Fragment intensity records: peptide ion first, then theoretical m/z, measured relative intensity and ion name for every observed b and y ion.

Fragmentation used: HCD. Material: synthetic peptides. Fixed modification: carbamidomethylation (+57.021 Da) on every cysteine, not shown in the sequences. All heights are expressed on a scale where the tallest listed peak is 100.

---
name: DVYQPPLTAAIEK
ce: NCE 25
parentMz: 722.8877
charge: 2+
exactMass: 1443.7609
masses: [939.5510, 470.2791, 378.1660, 215.1026, 506.2245, 842.4982, 1067.6095, 1230.6729, 421.7527, 531.3137, 615.8401, 632.3614]
heights: [100, 21, 10, 9, 7, 6, 5, 4, 3, 1, 1, 1]
ion: ["y9", "y9²⁺", "b3", "b2", "b4", "y8", "y10", "y11", "y8²⁺", "y5", "y11²⁺", "y6"]

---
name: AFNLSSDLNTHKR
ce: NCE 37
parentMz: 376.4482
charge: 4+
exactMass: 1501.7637
masses: [175.1190, 655.3634, 219.1128, 333.1557, 541.3205, 440.2728, 303.2139, 384.7274, 768.4475, 328.1854, 220.6400, 485.7569, 883.4744, 446.2398, 1057.5385]
heights: [100, 58, 45, 43, 41, 33, 23, 15, 13, 12, 7, 5, 5, 3, 2]
ion: ["y1", "y5", "b2", "b3", "y4", "y3", "y2", "y6²⁺", "y6", "y5²⁺", "y3²⁺", "y8²⁺", "y7", "b4", "y9"]

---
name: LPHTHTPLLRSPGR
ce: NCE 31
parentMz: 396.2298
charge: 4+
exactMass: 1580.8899
masses: [448.2773, 617.8544, 567.3306, 457.9250, 498.8011, 399.7509, 490.2759, 299.1873, 211.1441, 686.3839, 175.1190, 343.2088, 416.2252, 329.1932, 895.5472, 412.2387, 293.6584, 469.9334, 586.3096, 348.2030]
heights: [100, 66, 30, 25, 21, 16, 14, 12, 8, 8, 7, 7, 7, 5, 4, 3, 2, 2, 2, 1]
ion: ["y8²⁺", "y11²⁺", "y10²⁺", "y12³⁺", "y9²⁺", "y7²⁺", "y13³⁺", "y8³⁺", "b2", "y12²⁺", "y1", "y6²⁺", "y4", "y3", "y8", "y11³⁺", "b5²⁺", "b13³⁺", "b5", "b3"]

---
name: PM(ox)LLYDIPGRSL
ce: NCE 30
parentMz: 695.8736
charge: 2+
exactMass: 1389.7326
masses: [245.0954, 529.3093, 920.4836, 358.1795, 642.3933, 1146.6517, 757.4203, 1033.5676, 471.2636, 749.3538, 634.3269, 132.1019, 432.2565, 862.4379, 1293.6871, 586.8102, 1016.5121, 219.1339, 375.2350]
heights: [100, 88, 82, 75, 64, 50, 43, 42, 28, 16, 8, 6, 6, 5, 4, 3, 2, 1, 1]
ion: ["b2", "y5", "y8", "b3", "y6", "y10", "y7", "y9", "b4", "b6", "b5", "y1", "y4", "b7", "y11", "b10²⁺", "b9", "y2", "y3"]

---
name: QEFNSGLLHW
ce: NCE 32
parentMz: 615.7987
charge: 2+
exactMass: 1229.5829
masses: [342.1561, 712.3777, 973.4890, 826.4206, 455.2401, 625.3456, 258.1085, 205.0972, 513.7538, 568.3242, 405.1768, 1102.5316]
heights: [100, 39, 34, 28, 27, 26, 25, 11, 9, 7, 5, 5]
ion: ["y2", "y6", "y8", "y7", "y3", "y5", "b2", "y1", "b9²⁺", "y4", "b3", "y9"]

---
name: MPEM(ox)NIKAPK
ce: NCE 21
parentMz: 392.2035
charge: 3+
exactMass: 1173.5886
masses: [522.2813, 473.7549, 244.1656, 315.2027, 409.2336, 443.2976, 817.4600]
heights: [100, 6, 3, 2, 1, 1, 1]
ion: ["y9²⁺", "y8²⁺", "y2", "y3", "y7²⁺", "y4", "y7"]

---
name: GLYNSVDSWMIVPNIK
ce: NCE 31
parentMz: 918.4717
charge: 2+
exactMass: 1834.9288
masses: [471.2926, 570.3610, 1202.6238, 814.4855, 683.4450, 260.1969, 1000.5648, 1087.5969, 374.2398, 334.1761, 1301.6923, 1388.7242, 147.1128, 1502.7672, 535.2511]
heights: [100, 23, 13, 10, 8, 6, 6, 6, 5, 4, 4, 4, 3, 3, 2]
ion: ["y4", "y5", "y10", "y7", "y6", "y2", "y8", "y9", "y3", "b3", "y11", "y12", "y1", "y13", "b5"]

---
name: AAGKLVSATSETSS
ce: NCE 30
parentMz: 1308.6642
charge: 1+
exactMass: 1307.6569
masses: [540.3504, 441.2820, 627.3824, 698.4196, 799.4672, 328.1979, 1015.5419, 1116.5895, 886.4993, 1203.6216, 769.3210, 1166.5900, 611.2519, 981.4735, 1109.5685, 143.0815, 200.1030, 294.1296]
heights: [100, 70, 43, 37, 32, 28, 28, 22, 16, 12, 8, 8, 4, 4, 4, 3, 2, 2]
ion: ["b6", "b5", "b7", "b8", "b9", "b4", "b11", "b12", "b10", "b13", "y8", "y12", "y6", "y10", "y11", "b2", "b3", "y3"]

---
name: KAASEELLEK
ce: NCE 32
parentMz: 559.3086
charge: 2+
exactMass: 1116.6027
masses: [989.5150, 918.4778, 147.1128, 729.3777, 842.4618, 847.4407, 276.1554, 971.5044, 389.2395, 200.1394, 502.3235, 616.2937, 760.4087, 271.1765, 631.3661, 487.2511, 358.2085]
heights: [100, 86, 45, 34, 31, 30, 28, 24, 18, 15, 13, 11, 10, 8, 8, 4, 3]
ion: ["y9", "y8", "y1", "b7", "b8", "y7", "y2", "b9", "y3", "b2", "y4", "b6", "y6", "b3", "y5", "b5", "b4"]

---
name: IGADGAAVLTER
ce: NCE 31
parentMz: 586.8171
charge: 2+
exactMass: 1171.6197
masses: [688.3988, 171.1128, 1059.5430, 816.4574, 931.4843, 518.2933, 242.1499, 617.3617, 405.2092, 759.4359, 1002.5214, 357.1768, 414.1983, 485.2354, 655.3409, 175.1190, 556.2725, 304.1616, 501.7644, 466.2458, 530.2751]
heights: [100, 99, 88, 80, 70, 68, 67, 54, 39, 38, 34, 29, 10, 9, 9, 7, 7, 6, 6, 5, 3]
ion: ["y6", "b2", "y11", "y8", "y9", "y4", "b3", "y5", "y3", "y7", "y10", "b4", "b5", "b6", "b8", "y1", "b7", "y2", "y10²⁺", "y9²⁺", "y11²⁺"]

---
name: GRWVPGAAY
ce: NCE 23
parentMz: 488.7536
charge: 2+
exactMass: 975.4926
masses: [795.4260, 182.0812, 724.3889, 499.2776, 398.2166, 478.2296, 253.1183, 362.6981, 653.3518, 596.3303, 324.1554]
heights: [100, 70, 62, 43, 41, 36, 35, 22, 6, 2, 1]
ion: ["b8", "y1", "b7", "b4", "b8²⁺", "y5", "y2", "b7²⁺", "b6", "b5", "y3"]

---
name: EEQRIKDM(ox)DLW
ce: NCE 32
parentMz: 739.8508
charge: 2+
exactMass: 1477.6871
masses: [581.2639, 784.4312, 899.4581, 205.0972, 637.8059, 656.3362, 543.2521, 523.7504, 318.1812, 1161.5205, 610.8082, 259.0925, 1046.4935, 450.2327, 1274.6045, 675.3295, 823.3655, 1092.5507, 1220.6093, 387.1510, 433.2082]
heights: [100, 45, 41, 38, 38, 32, 31, 28, 25, 25, 13, 8, 8, 7, 6, 5, 5, 3, 3, 2, 2]
ion: ["b9²⁺", "b6", "b7", "y1", "b10²⁺", "b5", "b4", "b8²⁺", "y2", "b9", "y9²⁺", "b2", "b8", "b7²⁺", "b10", "y10²⁺", "y6", "y8", "y9", "b3", "y3"]